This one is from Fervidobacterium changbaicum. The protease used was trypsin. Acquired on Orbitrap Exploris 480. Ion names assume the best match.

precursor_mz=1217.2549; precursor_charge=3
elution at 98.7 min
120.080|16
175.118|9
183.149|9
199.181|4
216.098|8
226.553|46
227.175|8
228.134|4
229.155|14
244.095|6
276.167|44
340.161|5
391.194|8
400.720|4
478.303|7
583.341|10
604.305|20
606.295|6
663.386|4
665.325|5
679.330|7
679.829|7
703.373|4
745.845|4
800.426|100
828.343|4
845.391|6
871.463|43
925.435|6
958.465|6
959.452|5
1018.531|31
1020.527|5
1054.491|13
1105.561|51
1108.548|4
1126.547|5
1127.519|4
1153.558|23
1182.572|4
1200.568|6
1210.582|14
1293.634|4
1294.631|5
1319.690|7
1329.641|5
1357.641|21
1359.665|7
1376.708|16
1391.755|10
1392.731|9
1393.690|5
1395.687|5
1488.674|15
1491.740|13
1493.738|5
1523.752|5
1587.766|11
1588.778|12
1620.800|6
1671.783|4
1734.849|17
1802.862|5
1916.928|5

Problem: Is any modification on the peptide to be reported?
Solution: Yes, the peptide is modified: oxidation on M7.

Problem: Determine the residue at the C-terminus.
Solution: R, arginine.

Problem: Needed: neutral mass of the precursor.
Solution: Using (m/z − 1.00728) × 3, the mass is 3648.743 Da.

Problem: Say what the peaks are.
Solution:
m/z 120.080: F immonium
m/z 175.118: y1
m/z 199.181: a2
m/z 216.098: int. TN
m/z 227.175: b2
m/z 228.134: int. NI
m/z 244.095: int. NE
m/z 276.167: y2
m/z 391.194: y3
m/z 400.720: y8++
m/z 604.305: y6
m/z 663.386: b6
m/z 679.330: b12++
m/z 679.829: b12++ iso1
m/z 703.373: y7
m/z 800.426: y8
m/z 871.463: y9
m/z 925.435: b8
m/z 958.465: b17++
m/z 1018.531: y10
m/z 1054.491: b9
m/z 1105.561: y11
m/z 1153.558: b10
m/z 1210.582: b11
m/z 1319.690: y13
m/z 1357.641: b12
m/z 1359.665: y14-NH3
m/z 1376.708: y14
m/z 1488.674: b13
m/z 1491.740: y15
m/z 1523.752: b28++
m/z 1587.766: b14
m/z 1588.778: b14 iso1
m/z 1620.800: y16
m/z 1734.849: y17
m/z 1802.862: b16

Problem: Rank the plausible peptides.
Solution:
* ILLDAHM[Oxidation]DEVGFMVTNINEDGTLSFAPVGGVDTR (very high)

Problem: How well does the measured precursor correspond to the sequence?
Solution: The calculated m/z equals 1217.2553; accordingly, the error equals -0.3 ppm.

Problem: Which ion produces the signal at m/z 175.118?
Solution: It is y1 at m/z 175.118: the last residue (R), charge 1+.